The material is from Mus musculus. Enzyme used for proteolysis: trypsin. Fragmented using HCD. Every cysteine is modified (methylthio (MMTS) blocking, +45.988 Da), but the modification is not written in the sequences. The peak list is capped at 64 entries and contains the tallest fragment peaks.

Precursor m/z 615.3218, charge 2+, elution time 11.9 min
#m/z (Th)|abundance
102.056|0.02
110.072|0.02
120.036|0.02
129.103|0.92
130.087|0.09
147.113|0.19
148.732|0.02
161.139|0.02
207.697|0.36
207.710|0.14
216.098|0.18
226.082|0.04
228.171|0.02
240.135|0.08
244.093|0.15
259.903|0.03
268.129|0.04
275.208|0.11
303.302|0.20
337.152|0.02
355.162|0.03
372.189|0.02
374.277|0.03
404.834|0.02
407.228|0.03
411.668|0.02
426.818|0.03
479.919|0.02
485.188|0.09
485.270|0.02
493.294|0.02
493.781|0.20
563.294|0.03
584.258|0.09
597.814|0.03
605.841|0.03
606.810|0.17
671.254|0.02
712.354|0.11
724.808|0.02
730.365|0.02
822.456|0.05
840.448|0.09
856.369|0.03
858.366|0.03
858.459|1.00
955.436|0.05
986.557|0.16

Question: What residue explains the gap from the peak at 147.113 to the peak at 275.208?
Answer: The peaks are 128.095 apart, matching lysine (K) with residue mass 128.095.

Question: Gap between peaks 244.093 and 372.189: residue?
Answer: Gap of 128.096 observed, consistent with residue mass 128.095 for lysine (K).

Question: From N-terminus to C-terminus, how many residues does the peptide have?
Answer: Residue count: 10.

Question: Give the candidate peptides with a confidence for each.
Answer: NEKPEEEVKK (99%)

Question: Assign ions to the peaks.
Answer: 858.459 y7, 129.103 y1-H2O, 493.781 y8²⁺, 147.113 y1, 216.098 a2, 606.810 parent-NH3²⁺, 986.557 y8, 244.093 b2, 712.354 internal PEEEVK, 275.208 y2, 130.087 y1-NH3, 485.188 internal PEEE, 584.258 internal PEEEV, 840.448 y7-H2O, 955.436 b8, 226.082 b2-H2O, 856.369 b7, 355.162 b3-NH3, 374.277 y3, 102.056 imm E, 372.189 b3, 485.270 y8-NH3²⁺, 228.171 internal VK

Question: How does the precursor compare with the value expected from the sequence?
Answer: Referenced to the computed m/z of 615.3222, the error is -0.7 ppm.